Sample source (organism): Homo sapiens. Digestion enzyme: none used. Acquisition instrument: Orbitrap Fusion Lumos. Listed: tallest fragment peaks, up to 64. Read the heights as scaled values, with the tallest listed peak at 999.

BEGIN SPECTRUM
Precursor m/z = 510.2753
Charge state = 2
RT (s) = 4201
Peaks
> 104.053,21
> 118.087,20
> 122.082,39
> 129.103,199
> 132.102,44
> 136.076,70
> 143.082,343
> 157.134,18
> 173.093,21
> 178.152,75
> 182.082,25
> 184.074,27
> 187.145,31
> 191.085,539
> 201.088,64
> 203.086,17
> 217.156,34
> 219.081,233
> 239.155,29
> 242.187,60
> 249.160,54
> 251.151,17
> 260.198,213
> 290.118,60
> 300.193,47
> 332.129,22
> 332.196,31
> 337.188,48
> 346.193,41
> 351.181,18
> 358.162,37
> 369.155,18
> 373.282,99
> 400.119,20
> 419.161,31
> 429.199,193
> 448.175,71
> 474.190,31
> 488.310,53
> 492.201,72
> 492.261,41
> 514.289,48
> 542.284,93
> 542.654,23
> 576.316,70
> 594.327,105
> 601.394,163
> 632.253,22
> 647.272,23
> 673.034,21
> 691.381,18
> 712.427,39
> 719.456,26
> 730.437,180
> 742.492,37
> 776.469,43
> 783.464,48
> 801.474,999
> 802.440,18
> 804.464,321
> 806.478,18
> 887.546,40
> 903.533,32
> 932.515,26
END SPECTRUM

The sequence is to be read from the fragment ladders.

The uncharged mass of the precursor at m/z 510.2753 (2+) is 1018.536 Da.

y ladder from the C-terminus, baseline water + proton = 19.018:
y1 132.102: +113.084 = L/I
y2 260.198: +128.096 = K
y3 373.282: +113.084 = L/I
y4 488.310: +115.028 = D
y5 601.394: +113.084 = L/I
y6 730.437: +129.043 = E
y7 801.474: +71.037 = A
y8 932.515: +131.041 = M
Spacing between the final y ion and MH+: 87.03 = S

b ladder from the N-terminus, baseline proton = 1.007:
b2 219.081: +218.074 = a gap consistent with A + M(+15.99), or M + S
b3 290.118: +71.037 = A
b4 419.161: +129.043 = E
b6 647.272: +228.111 = a gap consistent with D + L/I, or E + V, or M + P
Remaining mass between the last b ion and MH+ - H2O: 354.26 = residues left unassigned

This spectrum was matched to SMAELDIKL, which has a computed mass of 1018.537 Da. Telling L from I takes more than these masses.

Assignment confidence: near certain, 99%
Identified fragments:
y7+ 801.474
a2+ 191.085
b2+ 219.081
y2+ 260.198
int AELD 429.199
y6+ 730.437
y5+ 601.394
y3+ 373.282
int AE 201.088
y2-H2O+ 242.187
b3+ 290.118
y4+ 488.310
y7-H2O+ 783.464
y1+ 132.102
y6-H2O+ 712.427
int ELD 358.162
b4+ 419.161
y8+ 932.515
b6+ 647.272
int MAE 332.129
imm M 104.053
int AE-CO 173.093
int MA 203.086